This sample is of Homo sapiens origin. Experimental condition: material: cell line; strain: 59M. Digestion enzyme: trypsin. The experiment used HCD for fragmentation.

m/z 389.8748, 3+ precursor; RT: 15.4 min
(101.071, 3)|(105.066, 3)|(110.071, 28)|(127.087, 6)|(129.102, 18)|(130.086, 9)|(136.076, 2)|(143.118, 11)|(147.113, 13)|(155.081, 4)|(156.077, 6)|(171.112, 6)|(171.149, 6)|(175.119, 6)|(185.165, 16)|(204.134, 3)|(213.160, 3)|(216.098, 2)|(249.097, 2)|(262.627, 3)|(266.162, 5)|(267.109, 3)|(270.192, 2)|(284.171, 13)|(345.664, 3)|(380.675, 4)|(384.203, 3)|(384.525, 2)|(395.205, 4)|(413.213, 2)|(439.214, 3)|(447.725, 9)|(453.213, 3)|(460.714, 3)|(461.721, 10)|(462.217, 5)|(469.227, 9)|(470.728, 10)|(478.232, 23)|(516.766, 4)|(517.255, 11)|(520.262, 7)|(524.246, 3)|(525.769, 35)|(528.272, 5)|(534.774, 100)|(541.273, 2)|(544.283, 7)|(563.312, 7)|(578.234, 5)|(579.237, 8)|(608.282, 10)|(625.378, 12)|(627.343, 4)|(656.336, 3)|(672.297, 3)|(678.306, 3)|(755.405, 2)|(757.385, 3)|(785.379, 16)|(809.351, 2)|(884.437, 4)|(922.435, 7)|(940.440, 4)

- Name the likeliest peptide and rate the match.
  1. VLREEQEHK (0.99)

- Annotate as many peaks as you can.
  101.071  Q immonium
110.071  H immonium
129.102  y1-H2O
130.086  y1-NH3
147.113  y1
185.165  a2
213.160  b2
249.097  int EH-H2O
262.627  y4-NH3^2
266.162  y2-H2O
267.109  int EH
270.192  int LR
284.171  y2
384.203  precursor-NH3^3
395.205  y3-H2O
413.213  y3
469.227  y7-H2O^2
478.232  y7^2
524.246  y4-NH3
525.769  y8-H2O^2
534.774  y8^2
541.273  y4
627.343  b5
755.405  b6
884.437  b7

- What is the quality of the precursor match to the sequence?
  m/z calculated: 389.8754. Resulting error: -1.6 ppm.

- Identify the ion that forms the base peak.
  m/z 534.774 is assigned as y8^2, that is, the last 8 residues (LREEQEHK), charge 2+.

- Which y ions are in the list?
  y1, y2, y3, y4, y7 and y8.